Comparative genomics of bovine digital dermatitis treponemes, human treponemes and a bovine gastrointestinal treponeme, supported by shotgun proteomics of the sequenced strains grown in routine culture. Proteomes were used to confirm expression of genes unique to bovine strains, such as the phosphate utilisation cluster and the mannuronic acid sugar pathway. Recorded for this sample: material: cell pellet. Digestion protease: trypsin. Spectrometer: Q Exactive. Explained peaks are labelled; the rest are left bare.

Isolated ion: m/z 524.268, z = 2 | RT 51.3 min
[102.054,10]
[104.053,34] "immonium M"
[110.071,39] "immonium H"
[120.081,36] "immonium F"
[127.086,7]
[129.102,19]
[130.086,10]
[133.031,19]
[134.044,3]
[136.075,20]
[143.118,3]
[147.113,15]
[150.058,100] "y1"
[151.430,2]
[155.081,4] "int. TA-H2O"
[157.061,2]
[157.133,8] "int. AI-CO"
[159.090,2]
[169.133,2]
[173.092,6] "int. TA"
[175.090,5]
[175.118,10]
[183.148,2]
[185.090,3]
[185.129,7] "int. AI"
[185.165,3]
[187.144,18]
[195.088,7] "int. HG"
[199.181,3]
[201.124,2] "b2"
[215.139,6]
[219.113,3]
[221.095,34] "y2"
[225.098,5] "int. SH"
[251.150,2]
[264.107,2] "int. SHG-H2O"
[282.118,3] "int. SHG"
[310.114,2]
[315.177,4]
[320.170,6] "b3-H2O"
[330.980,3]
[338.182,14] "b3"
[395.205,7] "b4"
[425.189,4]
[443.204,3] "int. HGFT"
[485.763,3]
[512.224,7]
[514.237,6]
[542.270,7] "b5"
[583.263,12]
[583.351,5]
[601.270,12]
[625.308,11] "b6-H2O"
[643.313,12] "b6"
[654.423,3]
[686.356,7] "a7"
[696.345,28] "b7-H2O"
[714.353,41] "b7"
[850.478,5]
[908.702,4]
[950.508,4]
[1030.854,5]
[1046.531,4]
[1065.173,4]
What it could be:
1. ISHGFTAIAM (0.99)
Theoretical neutral mass: 1046.5219 Da; Explained intensity: 62%; Cleavage: one end was not made by the enzyme